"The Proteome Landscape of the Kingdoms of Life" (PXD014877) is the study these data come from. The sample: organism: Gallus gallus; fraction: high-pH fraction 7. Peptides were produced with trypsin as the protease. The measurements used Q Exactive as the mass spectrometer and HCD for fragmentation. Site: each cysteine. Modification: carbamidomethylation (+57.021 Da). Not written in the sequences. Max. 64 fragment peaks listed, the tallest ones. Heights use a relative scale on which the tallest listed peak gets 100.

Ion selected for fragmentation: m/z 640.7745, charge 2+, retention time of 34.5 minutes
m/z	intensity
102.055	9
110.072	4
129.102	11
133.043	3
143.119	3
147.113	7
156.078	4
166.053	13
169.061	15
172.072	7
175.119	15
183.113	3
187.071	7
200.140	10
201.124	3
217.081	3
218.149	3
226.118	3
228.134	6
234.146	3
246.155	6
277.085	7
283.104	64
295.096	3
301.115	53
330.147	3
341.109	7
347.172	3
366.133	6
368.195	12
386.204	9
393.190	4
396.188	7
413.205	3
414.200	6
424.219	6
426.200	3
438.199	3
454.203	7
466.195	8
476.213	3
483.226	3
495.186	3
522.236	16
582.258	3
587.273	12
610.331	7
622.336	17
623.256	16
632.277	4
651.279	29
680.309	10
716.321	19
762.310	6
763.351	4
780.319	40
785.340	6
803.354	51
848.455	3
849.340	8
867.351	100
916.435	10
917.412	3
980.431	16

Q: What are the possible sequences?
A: EGNLSEEEM[Oxidation]AR
How sure: firm, 99%
Close rivals: none

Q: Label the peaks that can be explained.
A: 867.351 (y_7), 283.104 (b_3-H2O), 301.115 (b_3), 803.354 (y_7-CH4SO), 780.319 (y_6), 651.279 (y_5), 716.321 (y_6-CH4SO), 522.236 (y_4), 980.431 (y_8), 175.119 (y_1), 169.061 (b_2-H2O), 916.435 (y_8-CH4SO), 200.140 (internal NL-CO), 102.055 (a_1), 386.204 (a_4), 849.340 (y_7-H2O), 172.072 (internal GN), 277.085 (internal EM[Oxidation]), 187.071 (b_2), 396.188 (b_4-H2O), 762.310 (y_6-H2O), 246.155 (y_2), 414.200 (b_4), 228.134 (internal NL), 393.190 (y_3), 483.226 (b_5-H2O), 217.081 (internal SE), 183.113 (internal LS-H2O), 201.124 (internal LS)